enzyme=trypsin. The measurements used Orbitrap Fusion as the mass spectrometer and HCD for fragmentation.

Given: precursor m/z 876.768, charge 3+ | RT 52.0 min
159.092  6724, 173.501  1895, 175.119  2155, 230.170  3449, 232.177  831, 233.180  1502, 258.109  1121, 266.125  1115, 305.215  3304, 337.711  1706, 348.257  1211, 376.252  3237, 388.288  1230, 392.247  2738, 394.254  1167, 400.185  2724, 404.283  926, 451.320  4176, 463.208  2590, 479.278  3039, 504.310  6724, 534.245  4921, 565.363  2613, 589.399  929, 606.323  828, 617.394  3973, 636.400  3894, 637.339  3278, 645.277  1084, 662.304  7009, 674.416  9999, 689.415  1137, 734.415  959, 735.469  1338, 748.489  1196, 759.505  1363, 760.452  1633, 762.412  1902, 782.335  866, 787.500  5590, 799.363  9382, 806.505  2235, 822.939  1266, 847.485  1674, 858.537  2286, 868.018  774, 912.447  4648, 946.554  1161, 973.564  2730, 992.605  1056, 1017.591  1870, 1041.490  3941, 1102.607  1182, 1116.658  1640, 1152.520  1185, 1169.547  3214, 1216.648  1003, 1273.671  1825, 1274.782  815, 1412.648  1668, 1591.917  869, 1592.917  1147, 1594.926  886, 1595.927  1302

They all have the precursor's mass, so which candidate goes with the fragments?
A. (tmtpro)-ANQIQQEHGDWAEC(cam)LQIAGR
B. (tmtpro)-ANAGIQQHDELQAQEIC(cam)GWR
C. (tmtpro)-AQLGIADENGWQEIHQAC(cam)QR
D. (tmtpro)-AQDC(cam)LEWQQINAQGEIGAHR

Choice C ((tmtpro)-AQLGIADENGWQEIHQAC(cam)QR). Matching the b and y ions to the spectrum gives 2 for A, 2 for B, 20 for C and 3 for D.

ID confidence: near certain
Peak annotations:
175.119 y1+
463.208 y3+
534.245 y4+
662.304 y5+
799.363 y6+
400.185 y6++
912.447 y7+
1041.490 y8+
1169.547 y9+
1412.648 y11+
376.252 b1+
504.310 b2+
617.394 b3+
674.416 b4+
787.500 b5+
858.537 b6+
973.564 b7+
1102.607 b8+
1216.648 b9+
1273.671 b10+
645.277 y5-NH3+
782.335 y6-NH3+
1152.520 y9-NH3+
348.257 a1+
589.399 a3+
759.505 a5+
258.109 internal QE
266.125 internal HQ
159.092 immonium W
305.215 tag ion